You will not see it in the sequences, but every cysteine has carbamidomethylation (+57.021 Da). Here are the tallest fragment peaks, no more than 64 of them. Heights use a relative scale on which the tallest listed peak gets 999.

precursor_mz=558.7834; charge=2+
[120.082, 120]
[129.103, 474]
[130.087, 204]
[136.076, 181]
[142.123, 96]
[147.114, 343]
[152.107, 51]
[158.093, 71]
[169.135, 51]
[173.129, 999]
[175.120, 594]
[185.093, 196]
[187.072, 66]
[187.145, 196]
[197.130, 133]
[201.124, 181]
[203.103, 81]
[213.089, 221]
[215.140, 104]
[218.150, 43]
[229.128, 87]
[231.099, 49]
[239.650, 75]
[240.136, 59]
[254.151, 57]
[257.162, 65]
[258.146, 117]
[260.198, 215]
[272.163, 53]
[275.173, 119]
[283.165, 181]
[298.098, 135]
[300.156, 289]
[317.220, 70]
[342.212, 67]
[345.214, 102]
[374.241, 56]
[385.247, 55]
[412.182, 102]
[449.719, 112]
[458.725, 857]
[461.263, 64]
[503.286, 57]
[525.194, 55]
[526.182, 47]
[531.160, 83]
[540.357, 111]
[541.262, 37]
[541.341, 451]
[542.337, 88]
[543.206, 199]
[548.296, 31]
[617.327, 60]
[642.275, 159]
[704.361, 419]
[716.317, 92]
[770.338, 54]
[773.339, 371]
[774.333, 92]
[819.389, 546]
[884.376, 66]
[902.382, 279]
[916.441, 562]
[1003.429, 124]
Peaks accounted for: 173.129 a2; 458.725 y8++; 916.441 y8; 819.389 y7; 129.103 y1-H2O; 704.361 y6; 147.114 y1; 213.089 PD internal; 130.087 y1-NH3; 543.206 PDSNE internal; 185.093 PD-CO internal; 201.124 b2; 642.275 PDSNEV internal; 275.173 y2; 258.146 y2-NH3; 449.719 y8-H2O++; 257.162 y2-H2O; 617.327 y5; 503.286 y4; 374.241 y3
Best match: SLPDSNEVQK
Reliability: almost certain, 99%
Monoisotopic mass: 1115.5459 Da | Precursor error: +5.7 ppm | Stretches of unproven order: S1-L2

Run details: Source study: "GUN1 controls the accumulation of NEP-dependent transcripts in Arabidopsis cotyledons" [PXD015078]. The material is from Arabidopsis thaliana. The protein sample was treated with trypsin for digestion. The data come from Q Exactive.